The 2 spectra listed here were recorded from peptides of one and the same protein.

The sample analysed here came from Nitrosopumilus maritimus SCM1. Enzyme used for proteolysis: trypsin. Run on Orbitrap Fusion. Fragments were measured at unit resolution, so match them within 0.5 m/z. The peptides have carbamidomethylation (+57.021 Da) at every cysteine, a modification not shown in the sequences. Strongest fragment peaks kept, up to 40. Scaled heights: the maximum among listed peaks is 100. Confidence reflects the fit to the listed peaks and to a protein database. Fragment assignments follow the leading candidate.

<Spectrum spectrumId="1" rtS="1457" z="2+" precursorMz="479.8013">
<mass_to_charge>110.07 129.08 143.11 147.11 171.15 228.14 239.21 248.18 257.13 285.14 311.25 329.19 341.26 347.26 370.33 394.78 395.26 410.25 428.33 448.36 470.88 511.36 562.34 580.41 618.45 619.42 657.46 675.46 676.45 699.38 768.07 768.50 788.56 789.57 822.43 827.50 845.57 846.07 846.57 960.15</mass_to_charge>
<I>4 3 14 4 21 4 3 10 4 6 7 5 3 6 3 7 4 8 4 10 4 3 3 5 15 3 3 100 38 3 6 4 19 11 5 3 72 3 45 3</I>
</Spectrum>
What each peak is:
147.11 y1 +K
248.18 y2 +T
347.26 y3 +V
448.36 y4 +T
618.45 y6 +GL
675.46 y7 +G
788.56 y8 +I
394.78 y8(2+)
845.57 y9 +G
171.15 b2 +IG
341.26 b4 +IG
511.36 b6 +GL
129.08 y1-H2O
657.46 y7-H2O
827.50 y9-H2O
143.11 a2
370.33 a5
470.88 precursor-H2O(2+)
619.42 y6 M+1
676.45 y7 M+1
789.57 y8 M+1
Sequence: IGIGGLTVTK - 0.99

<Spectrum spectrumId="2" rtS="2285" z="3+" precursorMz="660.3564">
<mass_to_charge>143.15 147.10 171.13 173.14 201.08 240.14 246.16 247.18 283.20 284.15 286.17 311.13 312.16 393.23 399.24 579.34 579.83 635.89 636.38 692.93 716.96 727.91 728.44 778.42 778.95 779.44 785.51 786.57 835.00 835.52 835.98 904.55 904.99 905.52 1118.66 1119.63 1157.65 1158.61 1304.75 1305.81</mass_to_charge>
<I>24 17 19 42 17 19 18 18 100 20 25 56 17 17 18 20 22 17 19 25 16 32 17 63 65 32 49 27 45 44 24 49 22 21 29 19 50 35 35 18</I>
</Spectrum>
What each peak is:
147.10 y1 +K
246.16 y2 +V
173.14 y3(2+) +V
1157.65 y10
579.34 y10(2+)
635.89 y11(2+) +I
727.91 y13(2+) +AI
778.42 y14(2+) +T
835.00 y15(2+) +I
311.13 b2 +YF
283.20 a2
1158.61 y10 M+1
Sequence: YFITAIIPDAREDEVVK - 0.99

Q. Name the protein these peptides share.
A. Nitrogen regulatory protein P-II (Nmar_0587, A9A354).

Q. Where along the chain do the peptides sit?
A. IGIGGLTVTK (23-32), YFITAIIPDAREDEVVK (61-77).

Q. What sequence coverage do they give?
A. 27 of 110 residues; coverage 25%.